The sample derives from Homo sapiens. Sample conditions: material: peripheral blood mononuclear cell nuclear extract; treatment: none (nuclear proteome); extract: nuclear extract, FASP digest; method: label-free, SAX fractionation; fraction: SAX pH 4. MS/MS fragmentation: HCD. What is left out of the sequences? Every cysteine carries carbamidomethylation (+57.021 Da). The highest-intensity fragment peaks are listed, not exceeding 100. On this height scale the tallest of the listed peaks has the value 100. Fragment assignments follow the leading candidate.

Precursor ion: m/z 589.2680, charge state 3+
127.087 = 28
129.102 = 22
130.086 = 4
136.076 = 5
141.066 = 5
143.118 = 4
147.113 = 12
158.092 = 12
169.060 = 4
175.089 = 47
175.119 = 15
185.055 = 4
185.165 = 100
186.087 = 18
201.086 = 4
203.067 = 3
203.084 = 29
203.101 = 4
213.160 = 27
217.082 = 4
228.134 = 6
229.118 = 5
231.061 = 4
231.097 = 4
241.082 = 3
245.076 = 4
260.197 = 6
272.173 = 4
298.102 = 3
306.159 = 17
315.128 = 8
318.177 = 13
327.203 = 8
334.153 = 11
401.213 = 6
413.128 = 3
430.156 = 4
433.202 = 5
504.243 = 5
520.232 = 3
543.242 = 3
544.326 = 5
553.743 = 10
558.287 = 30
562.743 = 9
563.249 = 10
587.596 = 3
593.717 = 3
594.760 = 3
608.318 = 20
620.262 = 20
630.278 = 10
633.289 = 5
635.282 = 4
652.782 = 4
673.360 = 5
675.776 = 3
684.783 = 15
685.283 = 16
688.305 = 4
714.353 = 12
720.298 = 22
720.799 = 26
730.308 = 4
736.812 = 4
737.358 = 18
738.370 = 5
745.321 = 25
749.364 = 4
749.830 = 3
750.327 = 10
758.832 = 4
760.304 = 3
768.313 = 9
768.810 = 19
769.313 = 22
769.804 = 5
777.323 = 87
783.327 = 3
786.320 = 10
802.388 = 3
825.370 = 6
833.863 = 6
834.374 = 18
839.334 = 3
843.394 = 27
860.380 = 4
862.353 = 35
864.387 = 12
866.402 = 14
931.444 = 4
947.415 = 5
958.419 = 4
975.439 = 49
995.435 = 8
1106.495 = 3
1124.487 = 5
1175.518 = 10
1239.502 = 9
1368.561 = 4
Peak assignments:
* 175.119 = y1
* 608.318 = y5
* 737.358 = y6
* 866.402 = y7
* 995.435 = y8
* 1124.487 = y9
* 562.743 = y9^2
* 1239.502 = y10
* 620.262 = y10^2
* 1368.561 = y11
* 684.783 = y11^2
* 720.298 = y12^2
* 777.323 = y13^2
* 833.863 = y14^2
* 213.160 = b2
* 327.203 = b3
* 158.092 = y1-NH3
* 673.360 = y6-CH4SO
* 931.444 = y8-CH4SO
* 553.743 = y9-H2O^2
* 1175.518 = y10-CH4SO
* 652.782 = y11-CH4SO^2
* 675.776 = y11-H2O^2
* 688.305 = y12-CH4SO^2
* 745.321 = y13-CH4SO^2
* 768.313 = y13-H2O^2
* 768.810 = y13-NH3^2
* 185.165 = a2
* 315.128 = NAE internal
* 430.156 = NAED internal
* 563.249 = y9^2 iso1
* 685.283 = y11^2 iso1
* 720.799 = y12^2 iso1
* 769.313 = y13-NH3^2 iso1
Sequence: VINAEDEEEEGTM(ox)KR, 99%
Calculated monoisotopic mass: 1764.7836 Da
Error: -0.8 ppm
Intensity explained: 49%
Backbone bonds with an ion: 11 of 14
Source protein: Serine/threonine-protein kinase 4 (STK4, Q13043)
Organism: Homo sapiens
Residues whose order the peaks leave open: G11-K14